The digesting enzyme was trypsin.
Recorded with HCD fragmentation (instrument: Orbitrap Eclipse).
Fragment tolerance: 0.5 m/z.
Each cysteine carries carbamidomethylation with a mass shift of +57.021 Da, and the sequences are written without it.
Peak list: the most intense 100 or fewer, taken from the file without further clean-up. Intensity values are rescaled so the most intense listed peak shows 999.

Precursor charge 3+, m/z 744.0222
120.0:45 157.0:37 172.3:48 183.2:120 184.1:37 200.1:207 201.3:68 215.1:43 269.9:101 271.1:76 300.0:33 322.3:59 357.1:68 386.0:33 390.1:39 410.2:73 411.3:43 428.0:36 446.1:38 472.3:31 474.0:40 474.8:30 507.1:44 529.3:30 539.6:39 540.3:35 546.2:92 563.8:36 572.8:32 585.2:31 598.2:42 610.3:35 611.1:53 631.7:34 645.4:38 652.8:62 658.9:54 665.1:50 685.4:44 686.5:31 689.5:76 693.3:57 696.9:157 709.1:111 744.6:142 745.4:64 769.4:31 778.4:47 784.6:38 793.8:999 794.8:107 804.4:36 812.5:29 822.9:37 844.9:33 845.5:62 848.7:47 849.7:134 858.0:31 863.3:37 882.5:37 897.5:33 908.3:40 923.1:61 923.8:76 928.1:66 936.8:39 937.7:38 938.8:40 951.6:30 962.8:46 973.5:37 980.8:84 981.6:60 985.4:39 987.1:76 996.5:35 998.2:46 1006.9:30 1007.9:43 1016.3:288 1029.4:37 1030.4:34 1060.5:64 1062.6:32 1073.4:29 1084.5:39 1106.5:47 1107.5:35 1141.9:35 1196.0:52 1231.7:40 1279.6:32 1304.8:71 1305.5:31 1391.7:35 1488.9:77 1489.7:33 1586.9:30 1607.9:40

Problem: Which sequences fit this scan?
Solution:
#1 AQASGTEPPSPTHSLGEGGFFR - 99%

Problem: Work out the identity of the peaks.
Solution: immonium F at 120.0 | b(2)-NH3 at 183.2 | b(2) at 200.1 | y(2) at 322.3 | b(7) at 645.4 | y(12)++ at 652.8 | y(7) at 769.4 | y(15)++ at 793.8 | y(16)++ at 858.0 | y(8) at 882.5 | y(19)++ at 980.8 | y(20)++ at 1016.3 | y(12) at 1304.8 | y(13) at 1391.7

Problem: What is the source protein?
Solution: ADAMTS-like protein 4 (ADAMTSL4, Q6UY14), residues 255 to 276.